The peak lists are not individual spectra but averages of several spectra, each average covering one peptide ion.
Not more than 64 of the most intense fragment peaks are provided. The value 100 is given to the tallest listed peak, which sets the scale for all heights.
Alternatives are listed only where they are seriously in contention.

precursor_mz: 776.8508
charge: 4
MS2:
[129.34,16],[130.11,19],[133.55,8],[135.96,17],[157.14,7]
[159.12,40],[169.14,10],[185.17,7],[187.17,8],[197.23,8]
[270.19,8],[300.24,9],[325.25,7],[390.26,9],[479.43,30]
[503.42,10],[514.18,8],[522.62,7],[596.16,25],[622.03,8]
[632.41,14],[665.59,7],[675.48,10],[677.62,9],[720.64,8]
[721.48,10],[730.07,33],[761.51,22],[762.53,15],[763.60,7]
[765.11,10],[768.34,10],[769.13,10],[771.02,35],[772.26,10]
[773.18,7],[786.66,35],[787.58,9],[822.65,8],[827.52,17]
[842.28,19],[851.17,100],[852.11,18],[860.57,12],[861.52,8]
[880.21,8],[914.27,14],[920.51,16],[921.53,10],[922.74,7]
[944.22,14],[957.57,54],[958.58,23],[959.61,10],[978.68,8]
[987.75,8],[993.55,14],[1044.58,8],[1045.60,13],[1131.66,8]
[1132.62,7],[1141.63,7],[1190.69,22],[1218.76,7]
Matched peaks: [(390.26, "y(3) +NEK"), (503.42, "y(4) +L"), (632.41, "y(5) +E"), (761.51, "y(6) +E"), (860.57, "y(7) +V"), (957.57, "y(8) +P"), (479.43, "y(8)(2+)"), (1044.58, "y(9) +S"), (1131.66, "y(10) +S"), (1218.76, "y(11) +S"), (622.03, "b(11)(2+)"), (665.59, "b(12)(2+) +S"), (730.07, "b(13)(2+) +E"), (786.66, "b(14)(2+) +I"), (851.17, "b(15)(2+) +E"), (987.75, "b(17)(2+) +WS"), (1141.63, "y(20)-18(2+)"), (978.68, "b(17)-18(2+)"), (159.12, "imm. W"), (861.52, "y(7) isotope"), (958.58, "y(8) isotope"), (1132.62, "y(10) isotope")]
Sequence: KETDEDSTAHQSEIEWSSSPVEELNEK (confident, 99%)
Modified residues: none
Elemental formula: C129H198N34O55
Monoisotopic mass: 3103.3742 Da
Share of listed intensity explained: 48%
Backbone bonds with an ion: 14 of 26

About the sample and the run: The sample analysed here came from Zea mays. Fragmentation used: HCD. Fragment tolerance: 0.5 m/z.